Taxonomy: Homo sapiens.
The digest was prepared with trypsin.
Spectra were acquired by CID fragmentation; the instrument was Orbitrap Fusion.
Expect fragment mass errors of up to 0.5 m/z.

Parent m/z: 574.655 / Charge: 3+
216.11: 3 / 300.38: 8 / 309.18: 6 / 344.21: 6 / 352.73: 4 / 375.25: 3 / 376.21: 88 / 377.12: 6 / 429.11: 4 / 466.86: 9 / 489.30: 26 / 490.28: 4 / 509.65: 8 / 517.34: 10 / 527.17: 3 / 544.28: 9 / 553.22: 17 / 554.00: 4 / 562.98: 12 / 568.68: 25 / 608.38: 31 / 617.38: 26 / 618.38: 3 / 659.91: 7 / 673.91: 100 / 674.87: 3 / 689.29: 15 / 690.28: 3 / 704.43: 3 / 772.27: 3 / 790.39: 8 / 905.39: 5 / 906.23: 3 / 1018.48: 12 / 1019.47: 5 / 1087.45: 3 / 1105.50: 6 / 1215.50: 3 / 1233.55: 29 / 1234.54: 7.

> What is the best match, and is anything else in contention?
IGEEFLTDLSQLK[TMT6plex] (confidence 99%)

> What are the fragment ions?
673.91 [b12(2+)], 376.21 [y1], 608.38 [b11-18(2+)], 1233.55 [b11], 489.30 [y2], 617.38 [y3], 568.68 [p-18(3+)], 553.22 [b10(2+)], 689.29 [b6], 1018.48 [b9], 517.34 [y7(2+)], 544.28 [b10-18(2+)], 466.86 [y6(2+)], 790.39 [b7], 509.65 [b9(2+)], 1234.54 [b11+i], 377.12 [y1+i], 1105.50 [b10], 309.18 [y3(2+)], 905.39 [b8], 1019.47 [b9+i], 352.73 [y4(2+)], 490.28 [y2+i], 429.11 [b4], 1087.45 [b10-18], 1215.50 [b11-18], 618.38 [y3+i], 772.27 [b7-18], 704.43 [y4], 906.23 [b8+i], 690.28 [b6+i]